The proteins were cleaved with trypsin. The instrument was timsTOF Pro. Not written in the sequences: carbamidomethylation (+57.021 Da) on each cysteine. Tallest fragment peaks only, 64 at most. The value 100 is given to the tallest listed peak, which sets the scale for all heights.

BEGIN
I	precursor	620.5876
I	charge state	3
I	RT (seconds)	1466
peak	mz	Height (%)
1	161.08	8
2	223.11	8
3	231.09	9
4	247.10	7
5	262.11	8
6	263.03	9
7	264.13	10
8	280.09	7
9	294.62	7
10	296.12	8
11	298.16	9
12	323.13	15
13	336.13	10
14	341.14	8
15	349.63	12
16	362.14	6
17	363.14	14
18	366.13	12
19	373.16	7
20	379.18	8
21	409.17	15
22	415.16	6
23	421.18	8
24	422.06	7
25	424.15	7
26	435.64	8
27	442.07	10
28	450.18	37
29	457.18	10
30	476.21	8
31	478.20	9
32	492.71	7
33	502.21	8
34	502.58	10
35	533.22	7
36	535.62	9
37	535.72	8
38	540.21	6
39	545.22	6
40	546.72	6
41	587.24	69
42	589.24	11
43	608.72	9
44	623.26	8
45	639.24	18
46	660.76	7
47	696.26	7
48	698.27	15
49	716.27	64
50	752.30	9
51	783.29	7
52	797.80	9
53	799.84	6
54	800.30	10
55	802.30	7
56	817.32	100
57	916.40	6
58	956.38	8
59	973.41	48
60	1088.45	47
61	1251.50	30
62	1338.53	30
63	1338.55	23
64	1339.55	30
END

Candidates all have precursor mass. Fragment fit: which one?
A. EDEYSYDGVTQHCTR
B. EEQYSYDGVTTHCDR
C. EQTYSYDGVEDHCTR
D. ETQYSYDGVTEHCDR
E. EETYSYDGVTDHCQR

Answer: D, ETQYSYDGVTEHCDR. Looking at matched b and y ions, we get 0 for A, 3 for B, 7 for C, 11 for D and 0 for E.

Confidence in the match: almost certain
Assigned peaks: 231.09 is b2; 341.14 is b3-H2O; 349.63 is y5-H2O++; 409.17 is y6++; 450.18 is y3; 478.20 is y8-H2O++; 535.72 is y9-H2O++; 587.24 is y4; 660.76 is y11-H2O++; 698.27 is y5-H2O; 716.27 is y5; 800.30 is y6-NH3; 817.32 is y6; 916.40 is y7; 956.38 is y8-NH3; 973.41 is y8; 1088.45 is y9; 1251.50 is y10; 1338.55 is y11; 1339.55 is y11 13C